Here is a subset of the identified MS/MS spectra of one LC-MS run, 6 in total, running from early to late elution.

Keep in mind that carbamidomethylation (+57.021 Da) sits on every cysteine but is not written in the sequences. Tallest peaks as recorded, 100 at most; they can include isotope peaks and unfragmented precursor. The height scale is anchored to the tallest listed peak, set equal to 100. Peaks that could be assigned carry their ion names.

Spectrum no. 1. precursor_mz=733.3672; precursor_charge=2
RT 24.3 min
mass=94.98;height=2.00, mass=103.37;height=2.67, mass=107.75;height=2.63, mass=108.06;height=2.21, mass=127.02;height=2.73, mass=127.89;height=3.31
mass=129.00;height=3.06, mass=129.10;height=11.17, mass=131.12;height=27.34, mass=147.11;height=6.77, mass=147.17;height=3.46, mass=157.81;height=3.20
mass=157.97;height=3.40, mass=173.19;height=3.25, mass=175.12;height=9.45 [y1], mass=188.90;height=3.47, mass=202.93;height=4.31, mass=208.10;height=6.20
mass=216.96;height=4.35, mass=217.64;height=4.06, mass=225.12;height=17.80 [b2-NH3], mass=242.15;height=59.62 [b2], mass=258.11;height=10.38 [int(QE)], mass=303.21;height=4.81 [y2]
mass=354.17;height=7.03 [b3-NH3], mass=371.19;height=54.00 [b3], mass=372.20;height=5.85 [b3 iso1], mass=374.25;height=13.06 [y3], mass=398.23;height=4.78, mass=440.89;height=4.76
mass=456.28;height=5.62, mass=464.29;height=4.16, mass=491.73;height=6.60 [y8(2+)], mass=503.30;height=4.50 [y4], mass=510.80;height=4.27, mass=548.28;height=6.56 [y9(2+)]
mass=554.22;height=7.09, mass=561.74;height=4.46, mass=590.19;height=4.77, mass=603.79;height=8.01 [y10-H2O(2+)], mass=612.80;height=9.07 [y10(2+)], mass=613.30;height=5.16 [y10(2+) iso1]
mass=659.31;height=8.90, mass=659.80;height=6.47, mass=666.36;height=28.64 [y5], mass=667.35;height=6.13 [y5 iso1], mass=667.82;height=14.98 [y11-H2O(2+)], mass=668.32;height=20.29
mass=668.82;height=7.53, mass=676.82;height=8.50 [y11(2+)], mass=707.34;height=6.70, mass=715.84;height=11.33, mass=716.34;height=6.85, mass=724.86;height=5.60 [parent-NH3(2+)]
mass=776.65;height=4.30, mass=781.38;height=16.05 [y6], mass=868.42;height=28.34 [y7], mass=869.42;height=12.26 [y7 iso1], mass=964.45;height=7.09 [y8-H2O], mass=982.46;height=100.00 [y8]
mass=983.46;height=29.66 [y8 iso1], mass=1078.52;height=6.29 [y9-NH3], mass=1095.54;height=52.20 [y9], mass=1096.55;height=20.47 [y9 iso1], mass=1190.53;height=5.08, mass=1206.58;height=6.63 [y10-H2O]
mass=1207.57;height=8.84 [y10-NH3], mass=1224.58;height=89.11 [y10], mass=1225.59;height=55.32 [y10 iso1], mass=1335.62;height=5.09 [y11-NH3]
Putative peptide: LQEINSDYEAKR (99%)
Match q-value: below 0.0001

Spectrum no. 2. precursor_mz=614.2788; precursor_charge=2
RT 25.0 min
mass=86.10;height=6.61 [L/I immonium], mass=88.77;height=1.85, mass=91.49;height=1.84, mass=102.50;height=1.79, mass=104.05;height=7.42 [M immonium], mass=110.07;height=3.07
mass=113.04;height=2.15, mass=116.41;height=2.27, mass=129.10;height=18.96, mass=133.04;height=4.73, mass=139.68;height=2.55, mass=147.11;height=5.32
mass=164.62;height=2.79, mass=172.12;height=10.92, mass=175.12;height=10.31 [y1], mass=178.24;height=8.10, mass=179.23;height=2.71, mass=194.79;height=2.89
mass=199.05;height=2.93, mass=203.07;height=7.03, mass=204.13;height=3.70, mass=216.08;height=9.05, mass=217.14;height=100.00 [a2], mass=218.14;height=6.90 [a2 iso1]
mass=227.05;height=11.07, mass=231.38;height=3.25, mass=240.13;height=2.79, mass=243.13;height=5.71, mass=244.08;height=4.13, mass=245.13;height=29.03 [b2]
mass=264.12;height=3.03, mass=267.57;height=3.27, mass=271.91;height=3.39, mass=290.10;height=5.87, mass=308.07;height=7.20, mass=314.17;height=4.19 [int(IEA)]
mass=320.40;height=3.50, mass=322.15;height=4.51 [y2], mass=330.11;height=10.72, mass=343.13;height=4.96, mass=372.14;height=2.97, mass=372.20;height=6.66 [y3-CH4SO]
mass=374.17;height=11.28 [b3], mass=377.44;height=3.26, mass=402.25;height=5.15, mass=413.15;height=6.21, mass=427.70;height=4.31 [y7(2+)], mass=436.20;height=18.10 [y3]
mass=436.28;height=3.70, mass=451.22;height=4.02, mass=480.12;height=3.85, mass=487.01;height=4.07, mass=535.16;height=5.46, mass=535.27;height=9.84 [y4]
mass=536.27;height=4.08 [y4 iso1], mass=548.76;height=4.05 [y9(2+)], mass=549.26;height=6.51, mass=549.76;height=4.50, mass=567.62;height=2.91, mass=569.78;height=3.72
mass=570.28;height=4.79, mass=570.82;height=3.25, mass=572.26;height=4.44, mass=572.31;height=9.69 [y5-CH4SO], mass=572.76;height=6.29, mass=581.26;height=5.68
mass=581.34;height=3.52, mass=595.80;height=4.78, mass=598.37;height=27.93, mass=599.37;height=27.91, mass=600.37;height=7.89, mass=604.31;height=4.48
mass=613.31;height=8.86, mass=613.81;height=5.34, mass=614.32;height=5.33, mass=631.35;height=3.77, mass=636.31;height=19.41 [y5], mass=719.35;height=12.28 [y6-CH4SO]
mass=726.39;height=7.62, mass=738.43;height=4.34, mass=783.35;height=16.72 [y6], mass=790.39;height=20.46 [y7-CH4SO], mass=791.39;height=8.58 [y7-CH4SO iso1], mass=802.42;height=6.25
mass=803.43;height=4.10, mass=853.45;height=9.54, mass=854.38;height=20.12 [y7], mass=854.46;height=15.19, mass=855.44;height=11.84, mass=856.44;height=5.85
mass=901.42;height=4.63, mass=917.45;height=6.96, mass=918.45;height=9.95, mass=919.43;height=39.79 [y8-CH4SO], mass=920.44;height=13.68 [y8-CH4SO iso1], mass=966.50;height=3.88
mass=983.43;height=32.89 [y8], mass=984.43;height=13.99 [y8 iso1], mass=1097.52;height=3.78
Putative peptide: MIEAM[Oxidation]TVNM[Oxidation]R (99%)
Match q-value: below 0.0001
Looks chimeric with: CM[Oxidation]DGM[Oxidation]PVNIR [z=2] - b2 308.07 | y3 402.25 | b4 480.12 | y5 598.37 | y8 917.45

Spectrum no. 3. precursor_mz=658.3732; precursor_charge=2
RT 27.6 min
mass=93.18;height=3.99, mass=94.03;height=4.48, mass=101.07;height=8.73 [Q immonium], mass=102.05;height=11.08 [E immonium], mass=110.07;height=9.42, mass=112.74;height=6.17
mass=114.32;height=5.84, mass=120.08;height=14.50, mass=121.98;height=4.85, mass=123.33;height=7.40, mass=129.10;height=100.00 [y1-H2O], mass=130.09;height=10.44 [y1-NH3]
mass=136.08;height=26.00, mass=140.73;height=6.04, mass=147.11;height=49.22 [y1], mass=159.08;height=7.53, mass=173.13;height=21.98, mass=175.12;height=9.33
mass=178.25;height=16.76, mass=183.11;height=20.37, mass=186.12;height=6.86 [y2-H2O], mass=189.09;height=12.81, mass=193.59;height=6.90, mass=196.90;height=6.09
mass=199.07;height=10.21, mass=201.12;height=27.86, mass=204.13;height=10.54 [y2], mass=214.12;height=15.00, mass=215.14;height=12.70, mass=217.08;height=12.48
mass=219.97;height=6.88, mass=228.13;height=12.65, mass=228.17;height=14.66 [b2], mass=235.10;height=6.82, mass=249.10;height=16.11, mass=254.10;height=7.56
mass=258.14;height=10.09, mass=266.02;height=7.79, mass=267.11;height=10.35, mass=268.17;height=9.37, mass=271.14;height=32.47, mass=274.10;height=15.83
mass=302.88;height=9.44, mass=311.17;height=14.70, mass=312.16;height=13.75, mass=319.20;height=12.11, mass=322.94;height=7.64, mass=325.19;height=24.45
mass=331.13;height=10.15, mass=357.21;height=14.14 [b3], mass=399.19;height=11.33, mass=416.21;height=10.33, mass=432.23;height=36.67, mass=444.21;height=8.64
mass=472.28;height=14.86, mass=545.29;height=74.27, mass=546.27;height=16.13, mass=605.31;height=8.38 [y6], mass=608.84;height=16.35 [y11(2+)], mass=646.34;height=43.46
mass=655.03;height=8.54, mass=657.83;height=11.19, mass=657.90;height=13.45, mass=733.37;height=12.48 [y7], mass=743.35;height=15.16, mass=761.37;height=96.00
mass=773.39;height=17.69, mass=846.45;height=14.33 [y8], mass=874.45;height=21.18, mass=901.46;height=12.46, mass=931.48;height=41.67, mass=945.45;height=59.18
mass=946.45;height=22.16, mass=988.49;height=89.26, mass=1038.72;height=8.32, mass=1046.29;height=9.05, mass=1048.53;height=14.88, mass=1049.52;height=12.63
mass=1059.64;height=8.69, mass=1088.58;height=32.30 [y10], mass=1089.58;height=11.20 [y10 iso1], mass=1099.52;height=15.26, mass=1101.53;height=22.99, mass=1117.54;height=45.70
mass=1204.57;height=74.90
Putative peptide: VKEILQCGAIGK (90%)
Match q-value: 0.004
Looks chimeric with: ISEGGIDTPETAK [z=2] - b2 201.12 | y3 319.20 | b5 444.21 | y5 545.29 | y6 646.34 | y7 761.37 | y8 874.45 | y10 988.49 | y11 1117.54 | y12 1204.57

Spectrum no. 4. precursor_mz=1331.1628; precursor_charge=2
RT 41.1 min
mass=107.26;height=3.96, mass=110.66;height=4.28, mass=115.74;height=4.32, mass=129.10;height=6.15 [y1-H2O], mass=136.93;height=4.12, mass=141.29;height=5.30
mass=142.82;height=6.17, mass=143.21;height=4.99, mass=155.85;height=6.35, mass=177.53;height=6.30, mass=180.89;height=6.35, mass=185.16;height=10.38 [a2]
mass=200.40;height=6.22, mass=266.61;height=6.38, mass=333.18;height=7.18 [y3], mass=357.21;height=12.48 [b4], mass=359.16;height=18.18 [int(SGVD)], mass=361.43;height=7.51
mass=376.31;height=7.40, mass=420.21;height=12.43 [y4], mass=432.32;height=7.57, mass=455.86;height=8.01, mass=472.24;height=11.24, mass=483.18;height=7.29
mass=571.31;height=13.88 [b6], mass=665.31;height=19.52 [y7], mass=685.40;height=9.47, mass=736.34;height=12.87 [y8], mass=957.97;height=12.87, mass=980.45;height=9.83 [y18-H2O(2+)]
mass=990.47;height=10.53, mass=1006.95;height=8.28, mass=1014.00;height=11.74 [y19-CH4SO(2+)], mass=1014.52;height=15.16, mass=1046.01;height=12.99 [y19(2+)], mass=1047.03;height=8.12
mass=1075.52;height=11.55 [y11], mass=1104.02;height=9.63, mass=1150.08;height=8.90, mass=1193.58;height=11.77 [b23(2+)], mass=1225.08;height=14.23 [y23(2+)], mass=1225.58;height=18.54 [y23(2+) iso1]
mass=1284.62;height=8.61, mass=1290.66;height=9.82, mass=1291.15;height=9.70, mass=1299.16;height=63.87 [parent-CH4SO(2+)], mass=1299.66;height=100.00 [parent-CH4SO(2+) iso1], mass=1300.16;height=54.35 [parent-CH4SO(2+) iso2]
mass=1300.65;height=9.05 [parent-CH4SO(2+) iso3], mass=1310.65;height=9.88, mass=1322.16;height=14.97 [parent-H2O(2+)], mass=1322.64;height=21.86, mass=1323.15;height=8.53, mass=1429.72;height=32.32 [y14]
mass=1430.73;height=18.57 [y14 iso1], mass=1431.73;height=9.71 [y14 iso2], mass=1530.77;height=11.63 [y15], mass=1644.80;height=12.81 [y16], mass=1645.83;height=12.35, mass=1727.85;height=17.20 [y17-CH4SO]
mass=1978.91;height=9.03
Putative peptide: LVSGVDIWM[Oxidation]NTPTRPLEASGTSGEK (99%)
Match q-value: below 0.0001

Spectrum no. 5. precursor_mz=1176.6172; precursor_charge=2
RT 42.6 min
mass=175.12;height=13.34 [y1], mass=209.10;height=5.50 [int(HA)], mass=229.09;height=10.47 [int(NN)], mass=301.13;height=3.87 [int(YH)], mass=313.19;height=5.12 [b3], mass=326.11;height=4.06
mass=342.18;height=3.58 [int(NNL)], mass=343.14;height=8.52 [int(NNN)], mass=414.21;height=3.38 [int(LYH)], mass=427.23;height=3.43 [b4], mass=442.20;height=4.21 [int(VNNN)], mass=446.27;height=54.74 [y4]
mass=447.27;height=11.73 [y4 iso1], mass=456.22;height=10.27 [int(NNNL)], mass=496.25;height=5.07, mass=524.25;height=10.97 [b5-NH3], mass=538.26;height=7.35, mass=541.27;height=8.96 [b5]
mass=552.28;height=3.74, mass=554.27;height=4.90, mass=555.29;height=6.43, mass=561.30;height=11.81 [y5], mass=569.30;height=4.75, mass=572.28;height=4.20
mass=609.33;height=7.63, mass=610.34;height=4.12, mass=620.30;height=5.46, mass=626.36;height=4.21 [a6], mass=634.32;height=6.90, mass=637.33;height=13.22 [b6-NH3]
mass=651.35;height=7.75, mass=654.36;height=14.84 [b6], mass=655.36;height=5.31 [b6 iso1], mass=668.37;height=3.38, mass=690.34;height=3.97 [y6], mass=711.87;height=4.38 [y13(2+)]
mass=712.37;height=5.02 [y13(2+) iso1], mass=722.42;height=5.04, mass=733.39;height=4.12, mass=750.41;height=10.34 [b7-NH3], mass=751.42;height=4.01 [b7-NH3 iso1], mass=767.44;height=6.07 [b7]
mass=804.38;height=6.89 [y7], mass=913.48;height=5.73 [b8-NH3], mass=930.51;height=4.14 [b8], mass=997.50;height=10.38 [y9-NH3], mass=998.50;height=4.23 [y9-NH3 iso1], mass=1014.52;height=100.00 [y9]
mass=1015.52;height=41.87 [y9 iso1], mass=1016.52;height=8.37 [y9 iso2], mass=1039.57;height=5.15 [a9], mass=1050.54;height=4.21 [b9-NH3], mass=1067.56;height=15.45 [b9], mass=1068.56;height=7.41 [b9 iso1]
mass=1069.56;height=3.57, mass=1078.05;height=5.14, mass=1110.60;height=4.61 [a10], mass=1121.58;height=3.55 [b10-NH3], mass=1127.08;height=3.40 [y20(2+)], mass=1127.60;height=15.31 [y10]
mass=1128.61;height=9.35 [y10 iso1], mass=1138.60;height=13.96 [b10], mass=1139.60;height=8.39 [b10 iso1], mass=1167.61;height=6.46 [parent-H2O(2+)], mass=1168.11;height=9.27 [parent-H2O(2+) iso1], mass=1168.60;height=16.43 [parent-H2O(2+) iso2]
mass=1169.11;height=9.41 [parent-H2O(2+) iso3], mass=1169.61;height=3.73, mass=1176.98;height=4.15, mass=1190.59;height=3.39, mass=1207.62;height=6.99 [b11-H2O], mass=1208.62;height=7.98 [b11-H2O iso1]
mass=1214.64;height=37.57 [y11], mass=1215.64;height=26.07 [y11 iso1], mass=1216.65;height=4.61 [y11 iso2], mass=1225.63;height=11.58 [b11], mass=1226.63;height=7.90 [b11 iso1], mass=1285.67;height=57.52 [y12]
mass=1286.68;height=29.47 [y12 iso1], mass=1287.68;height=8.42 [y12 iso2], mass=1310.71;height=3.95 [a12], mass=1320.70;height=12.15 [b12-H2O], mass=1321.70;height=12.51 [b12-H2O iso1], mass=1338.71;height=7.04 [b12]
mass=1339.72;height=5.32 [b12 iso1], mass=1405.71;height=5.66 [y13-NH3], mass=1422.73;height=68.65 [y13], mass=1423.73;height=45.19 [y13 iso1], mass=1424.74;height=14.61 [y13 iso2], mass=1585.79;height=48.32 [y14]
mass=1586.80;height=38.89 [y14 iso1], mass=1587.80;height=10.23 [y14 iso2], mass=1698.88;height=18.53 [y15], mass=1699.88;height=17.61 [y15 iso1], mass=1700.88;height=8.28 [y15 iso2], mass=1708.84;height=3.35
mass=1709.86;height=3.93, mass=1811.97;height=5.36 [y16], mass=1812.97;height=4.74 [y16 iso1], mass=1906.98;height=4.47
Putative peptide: VVNNNLLYHASIPLNEDGTLR (99%)
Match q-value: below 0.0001
From protein: Fructose-1,6-bisphosphatase class 3 (fbp, A0A2M8TLR6)
Location: 413-433

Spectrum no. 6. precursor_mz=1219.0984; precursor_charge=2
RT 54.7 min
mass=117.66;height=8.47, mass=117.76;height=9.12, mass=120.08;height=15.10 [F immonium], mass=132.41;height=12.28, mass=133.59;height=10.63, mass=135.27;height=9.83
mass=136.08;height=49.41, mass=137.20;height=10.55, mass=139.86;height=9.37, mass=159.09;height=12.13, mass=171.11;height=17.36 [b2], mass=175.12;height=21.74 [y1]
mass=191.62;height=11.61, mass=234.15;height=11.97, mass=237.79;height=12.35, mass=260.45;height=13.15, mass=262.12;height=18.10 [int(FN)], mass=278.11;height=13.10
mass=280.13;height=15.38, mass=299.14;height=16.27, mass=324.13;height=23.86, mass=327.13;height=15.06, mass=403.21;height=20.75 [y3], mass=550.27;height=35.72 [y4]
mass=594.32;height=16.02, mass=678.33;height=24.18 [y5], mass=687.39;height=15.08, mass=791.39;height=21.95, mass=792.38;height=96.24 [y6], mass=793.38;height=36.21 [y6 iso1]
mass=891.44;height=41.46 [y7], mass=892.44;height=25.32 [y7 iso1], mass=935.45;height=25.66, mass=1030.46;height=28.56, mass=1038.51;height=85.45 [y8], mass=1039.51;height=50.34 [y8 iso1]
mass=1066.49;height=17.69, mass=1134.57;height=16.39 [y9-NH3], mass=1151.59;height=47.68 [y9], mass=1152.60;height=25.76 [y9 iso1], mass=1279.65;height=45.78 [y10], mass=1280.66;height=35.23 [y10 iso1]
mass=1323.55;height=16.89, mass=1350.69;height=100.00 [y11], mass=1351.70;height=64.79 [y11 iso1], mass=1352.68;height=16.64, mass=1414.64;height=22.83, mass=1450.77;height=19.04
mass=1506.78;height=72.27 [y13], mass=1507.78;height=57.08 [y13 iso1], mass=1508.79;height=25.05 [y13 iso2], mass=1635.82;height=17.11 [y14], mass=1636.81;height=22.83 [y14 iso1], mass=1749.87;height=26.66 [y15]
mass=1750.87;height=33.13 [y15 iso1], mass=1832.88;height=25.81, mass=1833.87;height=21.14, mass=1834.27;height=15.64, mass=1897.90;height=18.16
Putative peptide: GLEQLM[Oxidation]NEGVAQLFVNQFNNR (99%)
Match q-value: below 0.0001
From protein: Peptide chain release factor 3 (prfC, A0A2M8TSS5)
Location: 408-428

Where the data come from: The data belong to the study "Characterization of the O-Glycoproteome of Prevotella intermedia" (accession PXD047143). Source species: Prevotella intermedia ATCC 25611 = DSM 20706. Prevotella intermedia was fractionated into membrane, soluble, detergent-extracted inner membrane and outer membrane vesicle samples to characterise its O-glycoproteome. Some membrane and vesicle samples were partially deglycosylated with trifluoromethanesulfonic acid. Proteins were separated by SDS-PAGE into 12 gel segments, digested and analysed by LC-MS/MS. Recorded for this sample: strain: ATCC 25611. The protease here was trypsin. Acquisition instrument: Orbitrap Fusion Lumos.